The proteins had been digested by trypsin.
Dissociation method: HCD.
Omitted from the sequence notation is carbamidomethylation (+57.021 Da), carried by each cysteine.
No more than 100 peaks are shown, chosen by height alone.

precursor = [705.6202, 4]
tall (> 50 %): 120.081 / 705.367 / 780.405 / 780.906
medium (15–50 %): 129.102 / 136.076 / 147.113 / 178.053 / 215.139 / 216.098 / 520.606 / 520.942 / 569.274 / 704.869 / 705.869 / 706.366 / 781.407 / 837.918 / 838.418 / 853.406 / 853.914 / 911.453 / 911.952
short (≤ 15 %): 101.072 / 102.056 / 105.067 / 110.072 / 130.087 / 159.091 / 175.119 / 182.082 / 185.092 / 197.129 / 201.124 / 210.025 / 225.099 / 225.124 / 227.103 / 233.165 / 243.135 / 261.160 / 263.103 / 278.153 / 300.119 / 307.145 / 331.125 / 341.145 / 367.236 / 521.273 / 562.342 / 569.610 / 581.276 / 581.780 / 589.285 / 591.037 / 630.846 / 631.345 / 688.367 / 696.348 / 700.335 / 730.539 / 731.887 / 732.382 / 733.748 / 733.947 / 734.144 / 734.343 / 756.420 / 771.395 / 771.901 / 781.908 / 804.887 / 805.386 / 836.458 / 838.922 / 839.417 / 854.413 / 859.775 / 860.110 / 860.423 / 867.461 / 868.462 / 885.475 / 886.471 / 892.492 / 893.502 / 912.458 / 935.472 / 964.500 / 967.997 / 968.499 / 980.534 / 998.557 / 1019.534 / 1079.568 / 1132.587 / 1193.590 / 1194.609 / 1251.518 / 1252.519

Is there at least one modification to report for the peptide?
No, nothing to report.

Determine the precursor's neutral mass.
2818.452 Da. Working: subtract the proton mass 1.00728 from the m/z, then multiply by 4.

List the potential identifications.
ELGLKESQLFDPSDLQDTSNRVTVK 0.99

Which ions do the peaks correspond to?
147.11 y1; 1019.53 y9; 630.85 y11++; 688.37 y12++; 731.89 y13++; 780.41 y14++; 520.61 y14+++; 837.92 y15++; 911.45 y16++; 968.00 y17++; 859.78 y23+++; 243.14 b2; 885.48 b8; 998.56 b9; 129.10 y1-H2O; 130.09 y1-NH3; 771.40 y14-H2O++; 771.90 y14-NH3++; 225.12 b2-H2O; 867.46 b8-H2O; 980.53 b9-H2O; 102.06 a1; 215.14 a2; 185.09 internal PS; 201.12 internal VT; 216.10 internal SQ; 233.17 internal LF-CO; 261.16 internal LF; 263.10 internal FD; 300.12 internal DPS; 101.07 Q immonium; 120.08 F immonium; 520.94 y14+++ iso1; 521.27 y14+++ iso2; 631.35 y11++ iso1; 732.38 y13++ iso1; 780.91 y14++ iso1; 781.41 y14++ iso2; 781.91 y14++ iso3; 838.42 y15++ iso1; 838.92 y15++ iso2; 839.42 y15++ iso3; 860.11 y23+++ iso1; 868.46 b8-H2O iso1; 886.47 b8 iso1; 911.95 y16++ iso1; 912.46 y16++ iso2; 968.50 y17++ iso1